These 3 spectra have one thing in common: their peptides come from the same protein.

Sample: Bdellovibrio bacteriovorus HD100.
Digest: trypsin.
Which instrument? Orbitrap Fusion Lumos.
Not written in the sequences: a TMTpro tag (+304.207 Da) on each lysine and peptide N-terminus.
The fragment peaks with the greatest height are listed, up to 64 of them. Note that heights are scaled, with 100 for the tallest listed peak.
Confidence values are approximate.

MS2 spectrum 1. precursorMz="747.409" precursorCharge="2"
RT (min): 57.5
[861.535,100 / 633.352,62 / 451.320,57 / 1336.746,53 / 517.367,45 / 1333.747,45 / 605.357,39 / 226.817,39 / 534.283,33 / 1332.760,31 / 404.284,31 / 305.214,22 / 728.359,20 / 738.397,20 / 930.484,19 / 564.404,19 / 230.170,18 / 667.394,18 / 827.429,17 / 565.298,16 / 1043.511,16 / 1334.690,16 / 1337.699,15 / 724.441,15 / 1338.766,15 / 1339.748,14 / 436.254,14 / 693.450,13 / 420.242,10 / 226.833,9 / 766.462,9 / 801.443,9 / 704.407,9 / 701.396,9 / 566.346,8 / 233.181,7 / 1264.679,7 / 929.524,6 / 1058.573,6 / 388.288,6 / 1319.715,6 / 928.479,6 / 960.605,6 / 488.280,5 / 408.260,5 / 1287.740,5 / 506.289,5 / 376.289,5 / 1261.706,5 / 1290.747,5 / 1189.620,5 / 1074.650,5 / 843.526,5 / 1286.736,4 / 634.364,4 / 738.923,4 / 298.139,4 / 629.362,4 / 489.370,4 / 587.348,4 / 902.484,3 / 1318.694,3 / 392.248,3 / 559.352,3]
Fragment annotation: [(451.320, "y1"), (566.346, "y2"), (667.394, "y3"), (766.462, "y4"), (929.524, "y5"), (1058.573, "y6"), (436.254, "b1"), (565.298, "b2"), (728.359, "b3"), (827.429, "b4"), (928.479, "b5"), (1043.511, "b6"), (408.260, "a1"), (305.214, "tag ion")]
Call: MEYVTDK (confidence 99%)

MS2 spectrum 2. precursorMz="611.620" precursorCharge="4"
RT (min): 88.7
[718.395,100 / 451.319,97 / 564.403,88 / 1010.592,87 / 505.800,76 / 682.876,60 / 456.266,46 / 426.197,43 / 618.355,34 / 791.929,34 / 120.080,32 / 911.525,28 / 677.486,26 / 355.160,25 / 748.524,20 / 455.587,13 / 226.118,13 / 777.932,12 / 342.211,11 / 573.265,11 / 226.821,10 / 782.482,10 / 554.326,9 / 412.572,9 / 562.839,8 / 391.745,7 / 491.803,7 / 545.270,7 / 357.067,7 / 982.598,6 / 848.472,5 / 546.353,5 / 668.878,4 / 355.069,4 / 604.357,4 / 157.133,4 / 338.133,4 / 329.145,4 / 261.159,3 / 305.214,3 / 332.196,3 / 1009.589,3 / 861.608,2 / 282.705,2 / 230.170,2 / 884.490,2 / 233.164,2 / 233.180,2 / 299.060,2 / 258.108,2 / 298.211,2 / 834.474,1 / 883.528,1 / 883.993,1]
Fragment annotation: [(451.319, "y1"), (564.403, "y2"), (282.705, "y2 2+"), (677.486, "y3"), (748.524, "y4"), (861.608, "y5"), (546.353, "b3"), (342.211, "b4 2+"), (782.482, "b5"), (391.745, "b5 2+"), (911.525, "b6"), (456.266, "b6 2+"), (1010.592, "b7"), (505.800, "b7 2+"), (554.326, "b8 2+"), (618.355, "b9 2+"), (682.876, "b10 2+"), (718.395, "b11 2+"), (791.929, "b12 2+"), (848.472, "b13 2+"), (883.993, "b14 2+"), (883.528, "a6"), (982.598, "a7"), (226.118, "internal PQ"), (233.164, "internal FL-CO"), (258.108, "internal QE"), (261.159, "internal FL"), (298.211, "internal LAI"), (329.145, "internal QEA"), (332.196, "internal AFL"), (355.160, "internal PQE"), (426.197, "internal PQEA"), (573.265, "internal PQEAF"), (120.080, "F immonium"), (305.214, "tag ion"), (884.490, "b14 2+ 13C")]
Call: AIGHVEVPQEAFLAILK (confidence 99%)

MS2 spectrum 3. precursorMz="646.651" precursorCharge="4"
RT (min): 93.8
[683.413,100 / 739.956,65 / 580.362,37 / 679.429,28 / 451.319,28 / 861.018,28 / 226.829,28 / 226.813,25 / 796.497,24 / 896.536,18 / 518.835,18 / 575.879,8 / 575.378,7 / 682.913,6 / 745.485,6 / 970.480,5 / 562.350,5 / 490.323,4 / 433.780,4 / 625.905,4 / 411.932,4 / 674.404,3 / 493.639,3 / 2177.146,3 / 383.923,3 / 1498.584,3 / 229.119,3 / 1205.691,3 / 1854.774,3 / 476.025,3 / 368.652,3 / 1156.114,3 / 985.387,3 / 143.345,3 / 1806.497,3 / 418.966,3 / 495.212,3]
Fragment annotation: [(451.319, "y1"), (580.362, "y2"), (679.429, "y3"), (433.780, "b2 2+"), (490.323, "b3 2+"), (518.835, "b4 2+"), (575.378, "b5 2+"), (625.905, "b6 2+"), (683.413, "b7 2+"), (739.956, "b8 2+"), (796.497, "b9 2+"), (861.018, "b10 2+"), (896.536, "b11 2+"), (562.350, "y2-H2O"), (674.404, "b7-H2O 2+"), (229.119, "internal DI"), (575.879, "b5 2+ 13C")]
Call: EKIGITDILEAIVEK (confidence 99%)

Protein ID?
Elongation factor 4 (lepA, P60930).

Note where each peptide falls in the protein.
EKIGITDILEAIVEK (167-181), MEYVTDK (434-440), AIGHVEVPQEAFLAILK (580-596).

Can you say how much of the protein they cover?
Of the 599 residues in the protein, the peptides cover 39, or 7%.